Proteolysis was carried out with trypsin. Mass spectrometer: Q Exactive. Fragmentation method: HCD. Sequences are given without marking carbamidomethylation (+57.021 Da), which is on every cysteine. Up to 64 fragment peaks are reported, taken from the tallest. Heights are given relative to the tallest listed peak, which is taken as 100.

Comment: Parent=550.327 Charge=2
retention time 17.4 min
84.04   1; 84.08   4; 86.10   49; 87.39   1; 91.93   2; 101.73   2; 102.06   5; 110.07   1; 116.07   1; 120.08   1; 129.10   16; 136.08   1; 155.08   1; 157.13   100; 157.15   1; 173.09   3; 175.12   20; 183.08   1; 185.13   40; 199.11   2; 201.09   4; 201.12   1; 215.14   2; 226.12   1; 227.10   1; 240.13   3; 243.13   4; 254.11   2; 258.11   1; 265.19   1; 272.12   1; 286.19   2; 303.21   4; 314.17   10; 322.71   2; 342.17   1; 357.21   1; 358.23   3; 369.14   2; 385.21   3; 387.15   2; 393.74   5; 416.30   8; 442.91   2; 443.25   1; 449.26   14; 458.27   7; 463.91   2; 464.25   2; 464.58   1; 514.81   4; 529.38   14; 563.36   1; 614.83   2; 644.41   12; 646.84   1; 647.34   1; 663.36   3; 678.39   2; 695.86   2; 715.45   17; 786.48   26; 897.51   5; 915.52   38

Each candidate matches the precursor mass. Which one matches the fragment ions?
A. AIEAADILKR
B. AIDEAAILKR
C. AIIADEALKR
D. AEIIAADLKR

A, namely AIEAADILKR.

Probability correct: 0.99
Fragment assignments:
84.04 immonium E-H2O
84.08 immonium K-NH3
86.10 immonium L/I
102.06 immonium E
157.13 a2+
173.09 internal EA-CO
175.12 y1+
183.08 internal EA-H2O
185.13 b2+
201.09 internal EA
215.14 internal IE-CO
243.13 internal IE
254.11 internal EAA-H2O
258.11 internal AAD
272.12 internal EAA
286.19 y2-NH3+
303.21 y2+
314.17 b3+
322.71 y5++
357.21 a4+
358.23 y6++
385.21 b4+
387.15 internal EAAD
393.74 y7++
416.30 y3+
449.26 y8-H2O++
458.27 y8++
514.81 y9++
529.38 y4+
644.41 y5+
715.45 y6+
786.48 y7+
897.51 y8-H2O+
915.52 y8+